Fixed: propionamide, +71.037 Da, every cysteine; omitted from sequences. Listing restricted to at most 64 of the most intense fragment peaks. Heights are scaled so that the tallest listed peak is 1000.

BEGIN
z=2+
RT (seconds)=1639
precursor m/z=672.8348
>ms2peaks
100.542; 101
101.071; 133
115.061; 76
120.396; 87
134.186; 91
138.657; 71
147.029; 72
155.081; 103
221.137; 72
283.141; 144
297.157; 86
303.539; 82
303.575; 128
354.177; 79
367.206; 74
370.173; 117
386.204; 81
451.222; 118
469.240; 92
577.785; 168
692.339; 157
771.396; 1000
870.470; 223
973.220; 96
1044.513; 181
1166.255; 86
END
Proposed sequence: ATQCVPQEEIR (confidence 0.90)
Modified residues: only the fixed ones | Elemental formula: C55H93N17O20S | Intensity explained: 55% | Backbone bonds with an ion: 3 of 10 | Protein: GrpE protein homolog 1, mitochondrial (GRPEL1, Q3SZC1) | Position in protein: 121-131 | Species: Bos taurus | Precursor neutral mass: 1343.655 Da | Order taken from the database: A1-Q3, P6-R11
Matched peaks: 771.396 (y(6)), 870.470 (y(7)), 1044.513 (y(8)), 577.785 (y(9)-H2O++), 283.141 (b(3)-H2O), 101.071 (imm. Q), 155.081 (b(2)-H2O), 386.204 (y(6)++)

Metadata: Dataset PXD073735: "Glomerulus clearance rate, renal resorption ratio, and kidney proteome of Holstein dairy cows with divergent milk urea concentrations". Biological source: Bos taurus. Recorded for this sample: strain: German Holstein; material: kidney cortex and medulla; medium: total mixed ration, 15% crude protein. The sample was digested using trypsin. Spectra were acquired on Q Exactive HF.